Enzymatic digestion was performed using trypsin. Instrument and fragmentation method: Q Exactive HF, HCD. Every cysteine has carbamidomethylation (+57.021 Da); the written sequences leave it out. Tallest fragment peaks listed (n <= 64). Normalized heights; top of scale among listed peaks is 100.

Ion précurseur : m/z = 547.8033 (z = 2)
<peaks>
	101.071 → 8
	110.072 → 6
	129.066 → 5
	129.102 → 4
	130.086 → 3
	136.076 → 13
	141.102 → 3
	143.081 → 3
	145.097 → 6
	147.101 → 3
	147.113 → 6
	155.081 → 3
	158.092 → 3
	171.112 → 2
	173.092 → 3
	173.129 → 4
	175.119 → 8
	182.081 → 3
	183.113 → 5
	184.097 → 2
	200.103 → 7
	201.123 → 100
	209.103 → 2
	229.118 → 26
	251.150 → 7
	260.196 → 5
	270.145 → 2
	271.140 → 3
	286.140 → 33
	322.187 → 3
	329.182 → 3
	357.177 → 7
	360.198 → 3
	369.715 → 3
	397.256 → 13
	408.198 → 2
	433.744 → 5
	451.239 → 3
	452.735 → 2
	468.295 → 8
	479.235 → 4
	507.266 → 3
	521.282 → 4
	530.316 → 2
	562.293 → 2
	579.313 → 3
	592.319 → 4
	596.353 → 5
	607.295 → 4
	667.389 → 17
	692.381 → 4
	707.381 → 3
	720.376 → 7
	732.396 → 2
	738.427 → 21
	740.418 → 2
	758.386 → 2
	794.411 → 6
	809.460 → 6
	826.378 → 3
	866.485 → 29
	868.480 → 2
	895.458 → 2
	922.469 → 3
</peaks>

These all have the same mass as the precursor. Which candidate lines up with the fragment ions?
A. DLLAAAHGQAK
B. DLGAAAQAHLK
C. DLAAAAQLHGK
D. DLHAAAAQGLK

B, i.e. DLGAAAQAHLK. b and y ions with a match: 5 for A, 14 for B, 4 for C and 5 for D.

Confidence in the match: confident
Peak assignments: 147.113 -> y1+, 260.196 -> y2+, 397.256 -> y3+, 468.295 -> y4+, 596.353 -> y5+, 667.389 -> y6+, 738.427 -> y7+, 369.715 -> y7++, 809.460 -> y8+, 866.485 -> y9+, 433.744 -> y9++, 229.118 -> b2+, 286.140 -> b3+, 357.177 -> b4+, 129.102 -> y1-H2O+, 130.086 -> y1-NH3+, 201.123 -> a2+, 329.182 -> a4+, 129.066 -> internal-GA, 143.081 -> internal-AA, 171.112 -> internal-LG, 200.103 -> internal-AQ, 209.103 -> internal-AH, 251.150 -> internal-HL, 271.140 -> internal-AAQ, 322.187 -> internal-AHL, 408.198 -> internal-AQAH, 101.071 -> imm(Q), 110.072 -> imm(H)